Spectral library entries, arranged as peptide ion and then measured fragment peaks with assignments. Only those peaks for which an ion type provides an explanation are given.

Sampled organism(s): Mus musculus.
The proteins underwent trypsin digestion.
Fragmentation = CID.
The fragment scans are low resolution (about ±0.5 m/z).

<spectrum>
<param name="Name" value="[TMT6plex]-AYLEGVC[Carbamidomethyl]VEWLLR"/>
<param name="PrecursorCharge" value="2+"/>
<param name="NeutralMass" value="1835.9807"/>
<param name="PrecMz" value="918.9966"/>
<m_z>464.4 587.4 706.4 763.4 862.4 910.0 975.7 1022.6 1121.4 1131.8 1250.7 1260.7 1373.9 1436.7 1537.0 1549.9 1662.8</m_z>
<i>421 438 624 447 579 246 540 312 455 999 959 450 519 259 493 242 261</i>
<annotation>"b2" "y4" "b4" "b5" "b6" "p-H2O(2+)" "y7" "b7" "b8" "y9" "b9" "y10" "y11" "b10" "y12" "b11" "b12"</annotation>
</spectrum>
Certainty: 0.99

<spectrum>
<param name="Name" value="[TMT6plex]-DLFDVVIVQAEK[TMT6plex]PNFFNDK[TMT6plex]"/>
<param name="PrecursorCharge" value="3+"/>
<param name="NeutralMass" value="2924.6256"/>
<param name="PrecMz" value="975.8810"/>
<m_z>376.2 720.5 734.5 898.5 908.7 918.4 919.3 948.1 957.4 1014.2 1031.7 1054.4 1103.8 1110.6 1130.8 1161.5 1218.4 1234.7 1258.8 1275.9 1458.9</m_z>
<i>245 515 247 205 999 620 163 594 187 214 501 203 453 865 213 223 198 247 178 651 255</i>
<annotation>"y1" "b4" "y4-H2O or y8(2+)" "y11(2+)" "b12(2+)" "b6" "b6 isotope" "y12(2+)" "b13(2+)" "b14(2+)" "b7" "y14(2+)" "y15(2+)" "y7" "b8" "y16(2+) or b16(2+)" "b17(2+)" "y17(2+)" "b9" "b18(2+)" "b11"</annotation>
</spectrum>
Certainty: 0.99

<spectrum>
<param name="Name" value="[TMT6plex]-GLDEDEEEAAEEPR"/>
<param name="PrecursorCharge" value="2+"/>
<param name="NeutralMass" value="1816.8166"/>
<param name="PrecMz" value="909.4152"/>
<m_z>272.3 515.3 672.6 759.5 888.4 900.6 930.5 1017.6 1059.7 1146.7 1174.7 1217.7 1285.7 1303.7 1304.5 1417.8 1546.8</m_z>
<i>579 738 314 999 991 723 269 313 755 398 745 281 341 673 249 579 904</i>
<annotation>"y2" "b3" "y6" "b5" "b6" "p-H2O(2+)" "y8" "b7" "y9" "b8" "y10" "b9" "y11-H2O" "y11" "y11 isotope" "b11" "b12"</annotation>
</spectrum>
Certainty: 0.99

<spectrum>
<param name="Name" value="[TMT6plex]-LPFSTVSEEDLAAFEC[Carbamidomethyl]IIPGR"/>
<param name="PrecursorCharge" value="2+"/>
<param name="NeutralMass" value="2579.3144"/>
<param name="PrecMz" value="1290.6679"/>
<m_z>674.3 715.7 874.5 961.7 991.6 997.9 1062.6 1090.7 1119.8 1133.6 1246.8 1334.8 1361.8 1448.0 1490.9 1519.0 1590.1 1620.1 1706.9 1737.0 1805.9 1889.0 1993.9</m_z>
<i>223 235 201 296 400 211 455 278 221 728 999 912 722 524 465 300 207 315 783 226 526 215 329</i>
<annotation>"b4" "y6" "b6" "b7" "y8" "y18(2+)" "y9" "b8" "y20(2+)" "y10" "y11" "b10" "y12" "b11" "y13" "b12" "b13" "y14" "y15" "b14" "y16" "y17-H2O" "y18"</annotation>
</spectrum>
Certainty: 0.99